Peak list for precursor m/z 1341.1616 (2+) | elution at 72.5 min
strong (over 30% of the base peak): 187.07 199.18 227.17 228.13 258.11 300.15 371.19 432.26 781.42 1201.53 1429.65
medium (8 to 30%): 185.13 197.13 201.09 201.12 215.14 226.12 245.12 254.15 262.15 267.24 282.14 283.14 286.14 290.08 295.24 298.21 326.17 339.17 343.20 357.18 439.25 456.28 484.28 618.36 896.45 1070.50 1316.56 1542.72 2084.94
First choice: ILAEGIGEVQEIIDMC[Propionamide]DYSVGLSR
ID confidence: good, 90%
Mods: propionamide on C16 | Error: -0.1 ppm | Observed mass: 2680.309 Da | Order taken from the database: E4-G5, I6-E11, S19-V20, G21-L22, S23-R24
Assignments:
| m/z | ion |
|---|---|
| 185.13 | internal LA |
| 187.07 | internal EG |
| 199.18 | a(2) |
| 201.09 | internal AE |
| 201.12 | internal LS |
| 227.17 | b(2) |
| 228.13 | internal VQ |
| 245.12 | y(2)-NH3 |
| 258.11 | internal QE |
| 262.15 | y(2) |
| 282.14 | internal EGI-H2O |
| 286.14 | internal GEV |
| 290.08 | internal C[Propionamide]D |
| 298.21 | b(3) |
| 300.15 | internal EGI |
| 339.17 | internal EVQ-H2O |
| 357.18 | internal EVQ |
| 371.19 | internal QEI |
| 432.26 | y(4) |
| 456.28 | a(5) |
| 484.28 | b(5) |
| 618.36 | y(6) |
| 781.42 | y(7) |
| 896.45 | y(8) |
| 1070.50 | y(9) |
| 1201.53 | y(10) |
| 1316.56 | y(11) |
| 1429.65 | y(12) |
| 1542.72 | y(13) |

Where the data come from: Digestion of the proteins employed trypsin. The spectra were recorded with HCD fragmentation.